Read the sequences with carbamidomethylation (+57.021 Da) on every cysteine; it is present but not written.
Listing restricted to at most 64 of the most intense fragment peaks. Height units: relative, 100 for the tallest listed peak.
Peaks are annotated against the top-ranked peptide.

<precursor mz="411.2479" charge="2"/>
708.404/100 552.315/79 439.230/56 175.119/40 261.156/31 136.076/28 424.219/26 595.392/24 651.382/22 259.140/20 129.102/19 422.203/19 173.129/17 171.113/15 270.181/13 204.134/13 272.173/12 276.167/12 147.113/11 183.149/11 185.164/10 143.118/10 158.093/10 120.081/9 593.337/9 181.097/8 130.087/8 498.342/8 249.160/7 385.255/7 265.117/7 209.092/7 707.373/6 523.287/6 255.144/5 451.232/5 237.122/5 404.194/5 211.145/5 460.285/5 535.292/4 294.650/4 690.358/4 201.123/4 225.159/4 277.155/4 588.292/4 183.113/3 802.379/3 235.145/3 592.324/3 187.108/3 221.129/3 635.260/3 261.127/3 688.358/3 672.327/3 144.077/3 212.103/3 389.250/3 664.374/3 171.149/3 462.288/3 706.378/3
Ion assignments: 708.404 is y6, 552.315 is y4, 439.230 is y3, 175.119 is y1, 136.076 is imm(Y), 651.382 is y5, 259.140 is y2-NH3, 422.203 is y3-NH3, 171.113 is b2, 270.181 is b3, 276.167 is y2, 143.118 is a2, 158.093 is y1-NH3, 249.160 is internal IY-CO, 265.117 is internal YT, 237.122 is internal YT-CO, 535.292 is y4-NH3, 277.155 is internal IY
Ranked matches:
* LGVIYTR 99%
Molecular formula: C38H64N10O10 | Theoretical neutral mass: 820.4807 Da | Precursor mass error: +0.7 ppm | Share of listed intensity explained: 57% | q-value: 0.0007 | Species: Homo sapiens | Residues whose order the peaks leave open: none

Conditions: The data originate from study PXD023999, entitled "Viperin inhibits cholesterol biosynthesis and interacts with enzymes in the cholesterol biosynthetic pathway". Organism: Homo sapiens. The sample: strain: HEK293T; material: cells; genotype: 3x-FLAG-viperin overexpression; treatment: anti-FLAG pull-down; extract: anti-FLAG immunoprecipitation. The digest was prepared with trypsin. Precursors were fragmented using HCD; instrument: Orbitrap Fusion.